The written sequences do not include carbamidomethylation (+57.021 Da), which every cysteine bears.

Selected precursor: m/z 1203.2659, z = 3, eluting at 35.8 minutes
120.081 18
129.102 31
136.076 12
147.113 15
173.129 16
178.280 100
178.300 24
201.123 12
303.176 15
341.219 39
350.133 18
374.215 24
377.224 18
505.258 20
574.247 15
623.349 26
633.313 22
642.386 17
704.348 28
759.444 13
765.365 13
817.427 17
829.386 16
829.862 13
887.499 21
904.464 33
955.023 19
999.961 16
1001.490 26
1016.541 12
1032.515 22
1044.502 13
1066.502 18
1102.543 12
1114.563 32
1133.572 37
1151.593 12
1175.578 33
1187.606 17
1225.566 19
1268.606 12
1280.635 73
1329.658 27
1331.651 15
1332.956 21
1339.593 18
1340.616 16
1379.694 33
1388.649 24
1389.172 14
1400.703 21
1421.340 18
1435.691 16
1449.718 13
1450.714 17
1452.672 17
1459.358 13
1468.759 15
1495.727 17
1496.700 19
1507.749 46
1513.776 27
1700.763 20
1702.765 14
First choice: ALTEEERATLSQALCQGELGAVFTQSLAQMAQR
Posterior probability: 0.99
PTMs: only the fixed ones
Calculated mass: 3606.7770 Da
Intensity explained: 40%
Bond coverage: 17 of 32
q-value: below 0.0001
Source protein: IQ domain-containing protein N (Iqcn, A0A1D5RMD1)
Residues: 1035-1067
Protein's organism: Mus musculus
Matched peaks: 120.081 is F immonium; 303.176 is y2; 341.219 is internal LGAV; 374.215 is y3; 505.258 is y4; 633.313 is y5; 704.348 is y6; 817.427 is y7; 904.464 is y8; 1001.490 is b9; 1032.515 is y9; 1114.563 is b10; 1133.572 is y10; 1280.635 is y11; 1329.658 is b12; 1379.694 is y12; 1400.703 is b13; 1507.749 is y14; 1513.776 is b14

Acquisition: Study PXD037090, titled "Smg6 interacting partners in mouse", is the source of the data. The sample derives from Mus musculus. Conditions of this sample: material: chromatoid body from testis; genotype: control (Smg6 floxed, Ngn3-Cre negative); extract: DDX4 immunoprecipitation (chromatoid body isolation). Digest: trypsin. Fragmentation by HCD; spectra measured on LTQ Orbitrap Elite.